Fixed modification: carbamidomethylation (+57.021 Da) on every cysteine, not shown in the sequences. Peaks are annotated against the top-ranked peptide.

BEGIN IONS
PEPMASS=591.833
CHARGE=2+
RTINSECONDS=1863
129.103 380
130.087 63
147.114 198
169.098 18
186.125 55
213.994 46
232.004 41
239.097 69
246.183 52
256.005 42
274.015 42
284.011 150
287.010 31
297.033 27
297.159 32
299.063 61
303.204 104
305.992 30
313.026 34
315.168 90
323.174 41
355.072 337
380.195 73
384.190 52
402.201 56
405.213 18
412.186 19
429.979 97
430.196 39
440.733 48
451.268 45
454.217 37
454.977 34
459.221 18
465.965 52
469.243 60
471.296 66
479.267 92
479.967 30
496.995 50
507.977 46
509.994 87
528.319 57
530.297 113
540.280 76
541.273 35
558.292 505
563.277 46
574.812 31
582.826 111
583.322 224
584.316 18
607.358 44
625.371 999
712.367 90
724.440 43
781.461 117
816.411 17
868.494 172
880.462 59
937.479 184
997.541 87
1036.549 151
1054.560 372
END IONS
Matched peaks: 147.11 is y1, 246.18 is y2, 303.20 is y3, 471.30 is y5, 528.32 is y6, 625.37 is y7, 724.44 is y8, 781.46 is y9, 868.49 is y10, 997.54 is y11, 1054.56 is y12, 186.13 is b2, 315.17 is b3, 402.20 is b4, 459.22 is b5, 558.29 is b6, 712.37 is b8, 405.21 is b9 2+, 880.46 is b10, 440.73 is b10 2+, 937.48 is b11, 469.24 is b11 2+, 1036.55 is b12, 129.10 is y1-H2O, 130.09 is y1-NH3, 169.10 is b2-NH3, 297.16 is b3-H2O, 384.19 is b4-H2O, 540.28 is b6-H2O, 530.30 is a6, 582.83 is parent-H2O 2+, 583.32 is parent-NH3 2+, 323.17 is PGPA internal, 380.20 is PGPAG internal, 479.27 is PGPAGV internal
Peptide call: KGESGVPGPAGVK
Confidence: 0.99
Modifications: none; Share of listed intensity explained: 75%; Species: Homo sapiens; Residues the ladder does not order: none

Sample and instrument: The sample was sourced from Homo sapiens. The peptides come from proteins digested with trypsin. Peptide fragmentation: HCD.